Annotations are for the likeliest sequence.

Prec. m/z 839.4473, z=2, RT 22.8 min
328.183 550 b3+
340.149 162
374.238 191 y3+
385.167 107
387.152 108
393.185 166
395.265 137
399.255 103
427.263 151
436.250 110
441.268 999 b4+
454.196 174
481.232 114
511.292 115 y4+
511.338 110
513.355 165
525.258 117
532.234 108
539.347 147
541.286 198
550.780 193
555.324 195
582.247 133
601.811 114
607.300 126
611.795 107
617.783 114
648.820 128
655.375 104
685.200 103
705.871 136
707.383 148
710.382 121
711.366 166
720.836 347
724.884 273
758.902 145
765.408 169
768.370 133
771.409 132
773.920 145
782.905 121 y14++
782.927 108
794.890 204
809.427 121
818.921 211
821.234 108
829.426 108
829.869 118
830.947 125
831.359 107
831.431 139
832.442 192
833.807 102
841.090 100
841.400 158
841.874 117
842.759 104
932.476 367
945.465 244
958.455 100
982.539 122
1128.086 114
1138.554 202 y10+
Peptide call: IDVLVNNAAEQHLKN
Confidence: 75%
Alternatives: none of these (confidence 25%)
Precursor neutral mass: 1676.880 Da

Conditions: The instrument was timsTOF Pro.